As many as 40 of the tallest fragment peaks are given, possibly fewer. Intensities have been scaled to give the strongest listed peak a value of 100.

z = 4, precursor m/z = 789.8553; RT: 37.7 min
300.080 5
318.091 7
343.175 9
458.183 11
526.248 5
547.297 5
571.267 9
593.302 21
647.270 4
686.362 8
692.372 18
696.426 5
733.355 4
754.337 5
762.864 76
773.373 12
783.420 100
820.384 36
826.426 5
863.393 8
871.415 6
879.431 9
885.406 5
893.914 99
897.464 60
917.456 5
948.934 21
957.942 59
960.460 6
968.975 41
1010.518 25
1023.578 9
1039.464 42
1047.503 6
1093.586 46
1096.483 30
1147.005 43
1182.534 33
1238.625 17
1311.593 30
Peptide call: DSDVTFQATNYQFDGRPC(cam)SFQVYSPAR (probable, 90%)
Modifications: carbamidomethylation on C18 | Precursor error: -3.9 ppm | Bonds covered: 12 of 26 | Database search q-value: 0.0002 | Measured neutral mass: 3155.392 Da
Explained peaks:
300.080 5 b3-H2O
318.091 7 b3
343.175 9 ?
458.183 11 ?
526.248 5 ?
547.297 5 ?
571.267 9 ?
593.302 21 y5
647.270 4 b6-H2O
686.362 8 ?
692.372 18 y6
696.426 5 ?
733.355 4 ?
754.337 5 ?
762.864 76 y13++
773.373 12 ?
783.420 100 ?
820.384 36 y14++
826.426 5 ?
863.393 8 ?
871.415 6 ?
879.431 9 ?
885.406 5 y15-NH3++
893.914 99 y15++
897.464 60 ?
917.456 5 ?
948.934 21 y16-H2O++
957.942 59 y16++
960.460 6 ?
968.975 41 ?
1010.518 25 ?
1023.578 9 ?
1039.464 42 y17++
1047.503 6 ?
1093.586 46 ?
1096.483 30 y18++
1147.005 43 y19++
1182.534 33 y20++
1238.625 17 ?
1311.593 30 y11

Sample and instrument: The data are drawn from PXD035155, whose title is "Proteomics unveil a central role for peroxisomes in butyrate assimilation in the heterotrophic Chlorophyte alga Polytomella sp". The specimen is from Polytomella sp. SAG 198.80. The peptides come from proteins digested with trypsin. What were the spectra measured on? Q Exactive HF.